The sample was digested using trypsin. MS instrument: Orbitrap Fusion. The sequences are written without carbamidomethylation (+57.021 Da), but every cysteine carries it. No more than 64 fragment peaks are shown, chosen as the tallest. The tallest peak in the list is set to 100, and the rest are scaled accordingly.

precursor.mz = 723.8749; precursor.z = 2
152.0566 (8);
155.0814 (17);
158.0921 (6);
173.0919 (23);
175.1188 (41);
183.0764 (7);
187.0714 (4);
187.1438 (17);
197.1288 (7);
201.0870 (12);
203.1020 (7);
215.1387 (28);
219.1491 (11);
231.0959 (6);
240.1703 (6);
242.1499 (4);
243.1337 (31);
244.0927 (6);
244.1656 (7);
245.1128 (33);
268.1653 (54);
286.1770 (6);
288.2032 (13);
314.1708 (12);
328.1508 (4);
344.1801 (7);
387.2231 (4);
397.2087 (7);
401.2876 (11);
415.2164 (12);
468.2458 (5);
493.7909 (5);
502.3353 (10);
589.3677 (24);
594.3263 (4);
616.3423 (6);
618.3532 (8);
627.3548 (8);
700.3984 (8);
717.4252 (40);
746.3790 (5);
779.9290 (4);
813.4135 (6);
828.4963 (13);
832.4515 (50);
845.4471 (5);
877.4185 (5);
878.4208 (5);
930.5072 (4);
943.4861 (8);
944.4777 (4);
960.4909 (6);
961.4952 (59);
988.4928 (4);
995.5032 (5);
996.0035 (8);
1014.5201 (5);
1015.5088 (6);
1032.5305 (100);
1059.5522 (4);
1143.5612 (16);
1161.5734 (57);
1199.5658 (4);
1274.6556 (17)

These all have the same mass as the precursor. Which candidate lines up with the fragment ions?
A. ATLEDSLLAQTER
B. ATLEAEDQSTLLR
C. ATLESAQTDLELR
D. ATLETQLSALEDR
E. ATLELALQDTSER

Chosen: B (ATLEAEDQSTLLR). Match counts for b and y ions: 7 for A, 14 for B, 8 for C, 7 for D and 7 for E.

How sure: almost certain, 99%
Matched peaks: {"y1+": 175.1188, "y2+": 288.2032, "y3+": 401.2876, "y4+": 502.3353, "y5+": 589.3677, "y6+": 717.4252, "y7+": 832.4515, "y8+": 961.4952, "y9+": 1032.5305, "y10+": 1161.5734, "y11+": 1274.6556, "b2+": 173.0919, "b3+": 286.1770, "b4+": 415.2164, "y1-NH3+": 158.0921, "y6-NH3+": 700.3984, "y8-H2O+": 943.4861, "y9-H2O+": 1014.5201, "y9-NH3+": 1015.5088, "y10-H2O+": 1143.5612, "b2-H2O+": 155.0814, "b3-H2O+": 268.1653, "b4-H2O+": 397.2087, "b5-H2O+": 468.2458, "a4+": 387.2231, "EA-H2O internal": 183.0764, "TL-CO internal": 187.1438, "TL-H2O internal": 197.1288, "EA internal": 201.0870, "TL internal": 215.1387, "LE internal": 243.1337, "DQ internal": 244.0927, "LEA internal": 314.1708, "TLE internal": 344.1801}